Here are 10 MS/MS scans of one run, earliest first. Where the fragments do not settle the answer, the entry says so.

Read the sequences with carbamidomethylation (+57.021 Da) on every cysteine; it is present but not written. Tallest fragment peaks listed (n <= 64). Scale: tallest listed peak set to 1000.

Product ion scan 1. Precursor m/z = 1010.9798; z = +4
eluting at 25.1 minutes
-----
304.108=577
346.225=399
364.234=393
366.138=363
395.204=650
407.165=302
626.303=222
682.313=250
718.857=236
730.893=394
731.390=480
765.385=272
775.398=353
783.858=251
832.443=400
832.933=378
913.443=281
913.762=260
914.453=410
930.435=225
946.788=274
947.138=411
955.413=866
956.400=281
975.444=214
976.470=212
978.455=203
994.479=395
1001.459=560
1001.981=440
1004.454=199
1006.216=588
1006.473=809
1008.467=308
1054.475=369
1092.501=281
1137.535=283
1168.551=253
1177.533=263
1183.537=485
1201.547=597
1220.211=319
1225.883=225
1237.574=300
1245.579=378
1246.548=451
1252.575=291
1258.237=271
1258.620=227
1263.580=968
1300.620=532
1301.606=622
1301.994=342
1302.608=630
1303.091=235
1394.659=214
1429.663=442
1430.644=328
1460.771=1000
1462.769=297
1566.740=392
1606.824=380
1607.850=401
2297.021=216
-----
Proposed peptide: HLIQSADENKDGKLSEEEIAQHHEVFVGSEATDYGR isolated at M+2, 85% / HLIQSADENKDGKLSEEEIAQ[Deamidated]HHEVFVGSEATDYGR isolated at M+1, 5%
Either deamidation, or the instrument picked a heavier isotope.
Mods: none; Calculated mass: 4037.8991 Da; Intensity explained: 45%; Bond coverage: 17 of 35; Stretches of unproven order: H1-L2, Q4-D7, E8-N9, K10-D11, G12-K13, S15-E16, E17-Q21, G28-E30, A31-D33, Y34-R36
Matched peaks (best match): 346.23 (b3-H2O) | 364.23 (b3) | 395.20 (y3) | 626.30 (b11²⁺) | 682.31 (y6) | 718.86 (b13²⁺) | 765.39 (b7) | 775.40 (b14²⁺) | 783.86 (y14²⁺) | 913.76 (b24³⁺) | 946.79 (b25³⁺) | 955.41 (y9) | 1006.22 (p-NH3⁴⁺) | 1006.47 (p-NH3⁴⁺ iso1) | 1008.47 (b9) | 1054.48 (y10) | 1137.54 (y20²⁺) | 1168.55 (b21²⁺) | 1183.54 (y11-H2O) | 1201.55 (y11) | 1225.88 (y33³⁺) | 1245.58 (y22²⁺) | 1263.58 (y34³⁺) | 1300.62 (y12) | 1394.66 (y25²⁺) | 1429.66 (y13) | 1566.74 (y14)

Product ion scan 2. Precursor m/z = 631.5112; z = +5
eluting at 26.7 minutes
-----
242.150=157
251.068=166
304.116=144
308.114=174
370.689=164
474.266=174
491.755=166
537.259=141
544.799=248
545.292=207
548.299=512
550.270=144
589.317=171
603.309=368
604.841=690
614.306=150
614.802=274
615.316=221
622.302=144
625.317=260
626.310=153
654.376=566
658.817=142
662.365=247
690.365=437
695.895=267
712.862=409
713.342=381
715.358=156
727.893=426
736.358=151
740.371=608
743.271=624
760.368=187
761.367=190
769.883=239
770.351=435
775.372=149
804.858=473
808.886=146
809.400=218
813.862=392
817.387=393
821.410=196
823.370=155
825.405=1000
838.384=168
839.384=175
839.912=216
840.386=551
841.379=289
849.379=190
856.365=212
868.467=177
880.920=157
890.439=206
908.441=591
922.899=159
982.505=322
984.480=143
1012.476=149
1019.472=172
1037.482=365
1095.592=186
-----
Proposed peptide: AHSLQSTDYGHDLNSAM[Oxidation]VLLNKHEAVER isolated at M+2, 90%
Mods: oxidation on M17; Calculated mass: 3150.5153 Da; Intensity explained: 39%; Bond coverage: 12 of 27; Stretches of unproven order: A1-D8, Y9-N14, A25-R28
Matched peaks: 304.12 (int STD) | 370.69 (y6²⁺) | 474.27 (y4) | 491.76 (y8²⁺) | 548.30 (y9²⁺) | 603.31 (y5) | 604.84 (y10²⁺) | 654.38 (y11²⁺) | 695.90 (y12-CH4SO²⁺) | 727.89 (y12²⁺) | 740.37 (y6) | 770.35 (b14²⁺) | 804.86 (b15-H2O²⁺) | 813.86 (b15²⁺) | 840.39 (b8) | 849.38 (b16²⁺) | 868.47 (y7) | 922.90 (b17²⁺) | 982.51 (y8) | 1095.59 (y9)

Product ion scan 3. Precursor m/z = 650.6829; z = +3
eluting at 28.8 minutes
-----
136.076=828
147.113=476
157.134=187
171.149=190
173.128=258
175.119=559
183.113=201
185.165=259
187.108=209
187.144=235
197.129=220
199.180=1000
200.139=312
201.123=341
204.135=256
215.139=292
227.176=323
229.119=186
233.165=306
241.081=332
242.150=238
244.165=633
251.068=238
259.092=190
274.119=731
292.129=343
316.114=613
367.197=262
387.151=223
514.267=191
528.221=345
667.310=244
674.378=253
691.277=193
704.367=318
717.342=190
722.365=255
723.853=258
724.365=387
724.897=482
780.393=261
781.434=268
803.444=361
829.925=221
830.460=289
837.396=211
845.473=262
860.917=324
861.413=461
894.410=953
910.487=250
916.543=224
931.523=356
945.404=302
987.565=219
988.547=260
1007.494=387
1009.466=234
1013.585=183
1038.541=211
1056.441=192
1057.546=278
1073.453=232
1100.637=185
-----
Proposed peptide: LKSDTMTLQTEIDGLKR isolated at M+1, 50%
Matched peaks: 175.12 (y1) | 200.14 (y3-NH3²⁺) | 830.46 (y7) | 931.52 (y8)

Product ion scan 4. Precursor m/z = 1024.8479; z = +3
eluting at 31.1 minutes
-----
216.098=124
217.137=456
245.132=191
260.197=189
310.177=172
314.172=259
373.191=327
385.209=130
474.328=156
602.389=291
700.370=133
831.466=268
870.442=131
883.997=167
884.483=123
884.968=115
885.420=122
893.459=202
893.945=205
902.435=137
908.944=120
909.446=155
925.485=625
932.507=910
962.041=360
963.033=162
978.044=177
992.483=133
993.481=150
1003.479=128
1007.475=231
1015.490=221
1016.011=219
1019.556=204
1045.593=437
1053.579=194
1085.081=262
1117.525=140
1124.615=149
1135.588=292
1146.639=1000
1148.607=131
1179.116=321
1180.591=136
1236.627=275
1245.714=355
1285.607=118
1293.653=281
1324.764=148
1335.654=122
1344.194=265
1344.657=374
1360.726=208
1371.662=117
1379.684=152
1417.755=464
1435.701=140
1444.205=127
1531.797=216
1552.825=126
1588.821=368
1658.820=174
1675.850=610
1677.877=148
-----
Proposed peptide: AIEATNN[Deamidated]STMDGVTLEVSLAKPQPANKDR isolated at M+1, 80% / AIEATN[Deamidated]NSTMDGVTLEVSLAKPQPANKDR isolated at M+1, 5%
Matched peaks (best match): 314.17 (b3) | 385.21 (b4) | 700.37 (y6) | 884.00 (y16²⁺) | 925.49 (y8) | 962.04 (y18²⁺) | 1019.56 (y19²⁺) | 1053.58 (y9) | 1085.08 (y20²⁺) | 1124.62 (y10) | 1135.59 (y21²⁺) | 1179.12 (y22²⁺) | 1236.63 (y23²⁺) | 1293.65 (y24²⁺) | 1335.65 (y25-NH3²⁺) | 1344.19 (y25²⁺) | 1379.68 (y26²⁺) | 1435.70 (y27-NH3²⁺) | 1444.21 (y27²⁺) | 1552.83 (y14)

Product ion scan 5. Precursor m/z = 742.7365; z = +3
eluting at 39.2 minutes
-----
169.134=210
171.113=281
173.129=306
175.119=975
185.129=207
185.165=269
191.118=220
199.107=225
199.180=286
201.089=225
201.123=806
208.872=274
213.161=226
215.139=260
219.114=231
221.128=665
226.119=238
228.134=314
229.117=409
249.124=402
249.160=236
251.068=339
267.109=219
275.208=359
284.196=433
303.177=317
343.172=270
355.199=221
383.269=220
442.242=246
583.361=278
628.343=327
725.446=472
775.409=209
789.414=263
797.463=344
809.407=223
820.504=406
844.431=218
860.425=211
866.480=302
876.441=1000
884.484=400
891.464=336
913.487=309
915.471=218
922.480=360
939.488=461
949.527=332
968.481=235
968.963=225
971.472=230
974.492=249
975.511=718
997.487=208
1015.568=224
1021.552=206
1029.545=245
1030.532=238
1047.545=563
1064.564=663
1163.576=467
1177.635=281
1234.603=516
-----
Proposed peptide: KLGGNLVDSYLDEGFLLDKK isolated at M+2, 90%
Mods: none; Calculated mass: 2223.1787 Da; Intensity explained: 25%; Bond coverage: 8 of 19; Stretches of unproven order: K1-L6, V7-D8, G14-D18
Matched peaks: 228.13 (int LGG) | 275.21 (y2) | 583.36 (b6) | 797.46 (b8) | 820.50 (y7) | 866.48 (b9-H2O) | 884.48 (b9) | 949.53 (y8) | 975.51 (b18²⁺) | 1029.55 (b10-H2O) | 1030.53 (b10-NH3) | 1047.55 (b10) | 1064.56 (y9) | 1177.64 (y10)

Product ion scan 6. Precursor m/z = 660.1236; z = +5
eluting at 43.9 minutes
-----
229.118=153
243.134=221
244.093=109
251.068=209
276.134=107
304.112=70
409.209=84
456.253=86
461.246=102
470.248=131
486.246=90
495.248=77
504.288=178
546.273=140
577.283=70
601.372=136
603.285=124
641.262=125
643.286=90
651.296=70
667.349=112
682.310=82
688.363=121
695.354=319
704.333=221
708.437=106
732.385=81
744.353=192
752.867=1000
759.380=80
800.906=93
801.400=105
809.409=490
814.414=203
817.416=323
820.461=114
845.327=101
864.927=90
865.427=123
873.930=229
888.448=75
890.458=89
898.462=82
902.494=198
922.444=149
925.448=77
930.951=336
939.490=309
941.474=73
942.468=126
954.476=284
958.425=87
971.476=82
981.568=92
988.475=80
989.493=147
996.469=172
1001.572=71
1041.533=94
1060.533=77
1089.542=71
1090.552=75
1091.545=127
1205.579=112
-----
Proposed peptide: ELAPLKEGYETAM[Oxidation]NEVDALNHHLNEANTR isolated at M+1, 85%
Mods: oxidation on M13; Calculated mass: 3294.5575 Da; Intensity explained: 36%; Bond coverage: 9 of 28; Stretches of unproven order: E1-L2, A3-V16, A18-L19, N24-E25, A26-R29
Matched peaks: 243.13 (b2) | 409.21 (y7²⁺) | 461.25 (y4) | 546.27 (y9²⁺) | 603.29 (y10²⁺) | 688.36 (int PLKEGY) | 695.35 (y12²⁺) | 704.33 (y6) | 744.35 (y13-NH3²⁺) | 752.87 (y13²⁺) | 817.42 (y7) | 820.46 (b8-H2O) | 954.48 (y8) | 1091.55 (y9) | 1205.58 (y10)

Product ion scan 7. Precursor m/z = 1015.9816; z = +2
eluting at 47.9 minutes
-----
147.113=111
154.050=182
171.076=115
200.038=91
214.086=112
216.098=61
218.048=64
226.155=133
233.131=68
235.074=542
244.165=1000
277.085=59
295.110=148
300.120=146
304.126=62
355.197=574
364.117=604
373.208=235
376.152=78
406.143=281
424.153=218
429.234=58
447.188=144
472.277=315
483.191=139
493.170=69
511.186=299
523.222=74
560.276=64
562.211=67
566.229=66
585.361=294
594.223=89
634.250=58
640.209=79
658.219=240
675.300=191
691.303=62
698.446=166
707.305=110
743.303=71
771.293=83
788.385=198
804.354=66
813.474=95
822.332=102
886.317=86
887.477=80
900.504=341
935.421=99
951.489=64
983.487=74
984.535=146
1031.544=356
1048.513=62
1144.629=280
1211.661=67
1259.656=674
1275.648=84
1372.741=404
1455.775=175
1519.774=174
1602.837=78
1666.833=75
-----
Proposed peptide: SM[Oxidation]EYMIDLMSDIIVEPK isolated at M+1, 95%
Mods: oxidation on M2; Calculated mass: 2028.9458 Da; Intensity explained: 72%; Bond coverage: 14 of 16; Stretches of unproven order: S1-M2, Y4-M5
Matched peaks: 147.11 (y1) | 171.08 (b2-CH4SO) | 226.16 (y2-H2O) | 235.07 (b2) | 244.17 (y2) | 277.09 (int M[Oxidation]E) | 295.11 (int YM) | 300.12 (b3-CH4SO) | 355.20 (y3-H2O) | 364.12 (b3) | 373.21 (y3) | 406.14 (int EYM-H2O) | 424.15 (int EYM) | 429.23 (int SDII) | 447.19 (int DLMS) | 472.28 (y4) | 523.22 (int YMID) | 585.36 (y5) | 594.22 (b5-CH4SO) | 640.21 (b5-H2O) | 658.22 (b5) | 698.45 (y6) | 707.31 (b6-CH4SO) | 813.47 (y7) | 822.33 (b7-CH4SO) | 900.50 (y8) | 935.42 (b8-CH4SO) | 983.49 (p-CH4SO²⁺) | 1031.54 (y9) | 1144.63 (y10) | 1259.66 (y11) | 1372.74 (y12) | 1666.83 (y14)

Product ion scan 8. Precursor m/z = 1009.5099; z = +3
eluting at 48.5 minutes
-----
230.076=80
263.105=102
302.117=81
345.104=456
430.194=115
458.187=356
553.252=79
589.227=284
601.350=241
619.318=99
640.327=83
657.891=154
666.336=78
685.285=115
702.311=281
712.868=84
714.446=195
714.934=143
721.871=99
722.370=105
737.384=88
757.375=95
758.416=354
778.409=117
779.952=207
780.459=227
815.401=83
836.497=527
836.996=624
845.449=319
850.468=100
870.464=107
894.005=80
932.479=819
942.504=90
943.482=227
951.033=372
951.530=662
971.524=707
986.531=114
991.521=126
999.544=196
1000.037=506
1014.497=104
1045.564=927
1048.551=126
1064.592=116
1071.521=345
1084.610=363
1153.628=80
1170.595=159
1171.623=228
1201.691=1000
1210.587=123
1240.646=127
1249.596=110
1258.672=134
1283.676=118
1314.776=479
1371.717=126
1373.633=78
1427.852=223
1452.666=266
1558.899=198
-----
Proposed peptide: HAMNVLALTLPGM[Oxidation]VSTYYGEEIGMLNGK isolated at M+1, 25% / HAMNVLALTLP[Oxidation]GMVSTYYGEEIGMLNGK isolated at M+1, 10%
Localization is not certain.
Matched peaks (best match): 553.25 (b5) | 619.32 (y6) | 666.34 (b6) | 737.38 (b7) | 850.47 (b8) | 1064.59 (b10) | 1210.59 (y11) | 1373.63 (y12)

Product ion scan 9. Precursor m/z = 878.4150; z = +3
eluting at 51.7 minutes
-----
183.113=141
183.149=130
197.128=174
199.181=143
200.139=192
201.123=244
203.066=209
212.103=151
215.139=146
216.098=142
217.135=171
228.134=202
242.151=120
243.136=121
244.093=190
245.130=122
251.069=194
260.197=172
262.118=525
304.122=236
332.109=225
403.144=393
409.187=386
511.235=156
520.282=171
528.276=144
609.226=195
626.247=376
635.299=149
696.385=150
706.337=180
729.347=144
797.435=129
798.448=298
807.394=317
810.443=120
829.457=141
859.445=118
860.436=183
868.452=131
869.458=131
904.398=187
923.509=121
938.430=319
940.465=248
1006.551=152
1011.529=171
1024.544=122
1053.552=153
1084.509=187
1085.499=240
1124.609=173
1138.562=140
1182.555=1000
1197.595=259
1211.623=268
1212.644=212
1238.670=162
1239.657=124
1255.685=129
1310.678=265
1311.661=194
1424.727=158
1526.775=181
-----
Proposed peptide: FNFFVGLPNGNNEPFMTADMEIK isolated at M+1, 98%
Mods: none; Calculated mass: 2631.2138 Da; Intensity explained: 31%; Bond coverage: 11 of 22; Stretches of unproven order: F1-N2, F4-L7, P8-E13, M20-E21, I22-K23
Matched peaks: 260.20 (y2) | 262.12 (b2) | 409.19 (b3) | 520.28 (y4) | 626.25 (int PNGNNE) | 635.30 (y5) | 706.34 (y6) | 807.39 (y7) | 904.40 (y16²⁺) | 938.43 (y8) | 1085.50 (y9) | 1182.56 (y10)

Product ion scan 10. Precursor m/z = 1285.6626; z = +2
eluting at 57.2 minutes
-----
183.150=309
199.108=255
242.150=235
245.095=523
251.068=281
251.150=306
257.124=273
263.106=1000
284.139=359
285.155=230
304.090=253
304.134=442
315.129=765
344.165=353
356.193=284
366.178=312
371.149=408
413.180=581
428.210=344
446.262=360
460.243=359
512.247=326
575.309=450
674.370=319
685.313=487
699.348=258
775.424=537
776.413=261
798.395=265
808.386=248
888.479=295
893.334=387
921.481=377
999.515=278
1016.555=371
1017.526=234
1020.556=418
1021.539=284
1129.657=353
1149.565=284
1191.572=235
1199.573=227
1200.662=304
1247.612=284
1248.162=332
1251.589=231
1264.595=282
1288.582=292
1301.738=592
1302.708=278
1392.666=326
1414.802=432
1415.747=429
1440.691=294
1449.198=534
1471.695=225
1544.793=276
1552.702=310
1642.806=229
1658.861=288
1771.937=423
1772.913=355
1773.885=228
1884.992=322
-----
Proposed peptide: DAQIQELNN[Deamidated]ELTALQLTVEGLEK, 60% / DAQIQELNNELTALQLTVEGLEK isolated at M+1, 25% / DAQIQELN[Deamidated]NELTALQLTVEGLEK, 10%
Matched peaks (best match): 315.13 (b3) | 428.21 (b4) | 446.26 (y4) | 575.31 (y5) | 674.37 (y6) | 685.31 (b6) | 775.42 (y7) | 798.40 (b7) | 999.52 (y18-NH3²⁺) | 1016.56 (y9) | 1129.66 (y10) | 1200.66 (y11) | 1251.59 (b11-H2O) | 1301.74 (y12) | 1414.80 (y13) | 1658.86 (y15) | 1772.91 (y16)

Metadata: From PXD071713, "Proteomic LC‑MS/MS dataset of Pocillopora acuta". Source species: Pocillopora acuta. The study asks which coral proteins change at the onset of metamorphosis, from swimming planula to the metamorphosis-committed settler (stage 4). Pools of larvae from distinct brooding Pocillopora acuta parent colonies were sampled at both stages to consider maternal carry-over effects. Recorded for this sample: material: whole larvae (pool of 10); time: planula larva. Proteolysis: trypsin. Instrument: Q Exactive HF, HCD.